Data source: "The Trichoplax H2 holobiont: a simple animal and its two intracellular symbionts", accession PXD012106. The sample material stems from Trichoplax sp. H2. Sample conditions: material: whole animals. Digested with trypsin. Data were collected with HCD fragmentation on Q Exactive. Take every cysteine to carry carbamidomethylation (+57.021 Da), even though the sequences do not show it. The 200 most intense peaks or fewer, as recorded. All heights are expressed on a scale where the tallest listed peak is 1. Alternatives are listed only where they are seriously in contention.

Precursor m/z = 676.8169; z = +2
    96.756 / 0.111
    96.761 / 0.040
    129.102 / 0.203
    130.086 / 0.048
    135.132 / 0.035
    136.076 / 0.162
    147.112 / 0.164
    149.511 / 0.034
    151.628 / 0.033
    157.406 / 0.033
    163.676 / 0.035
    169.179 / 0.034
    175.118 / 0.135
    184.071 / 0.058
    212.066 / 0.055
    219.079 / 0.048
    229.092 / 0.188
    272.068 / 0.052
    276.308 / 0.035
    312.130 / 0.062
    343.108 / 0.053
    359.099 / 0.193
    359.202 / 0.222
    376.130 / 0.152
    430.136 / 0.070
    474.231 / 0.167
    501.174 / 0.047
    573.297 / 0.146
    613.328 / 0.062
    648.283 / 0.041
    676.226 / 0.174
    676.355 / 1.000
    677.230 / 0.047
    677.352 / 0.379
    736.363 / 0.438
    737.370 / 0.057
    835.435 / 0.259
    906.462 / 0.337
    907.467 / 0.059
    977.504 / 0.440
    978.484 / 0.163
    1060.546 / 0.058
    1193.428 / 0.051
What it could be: {"NNM(ox)AAVYVDSPR": 0.99}
PTMs: oxidation on M3; Precursor mass error: +0.1 ppm; Share of listed intensity explained: 53%; Cleavages seen: 9 of 11; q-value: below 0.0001; Protein match: Flavin-containing monooxygenase (TRIADDRAFT_50681, B3S5B7); Precursor neutral mass: 1351.619 Da
Labelled peaks:
175.118,y1
359.202,y3
474.231,y4
573.297,y5
736.363,y6
835.435,y7
906.462,y8
977.504,y9
229.092,b2
376.130,b3
1060.546,y10-CH4SO
212.066,b2-NH3
312.130,b3-CH4SO
359.099,b3-NH3
430.136,b4-NH3
501.174,b5-NH3
219.079,internal M(ox)A
136.076,imm. Y
737.370,y6 isotope
907.467,y8 isotope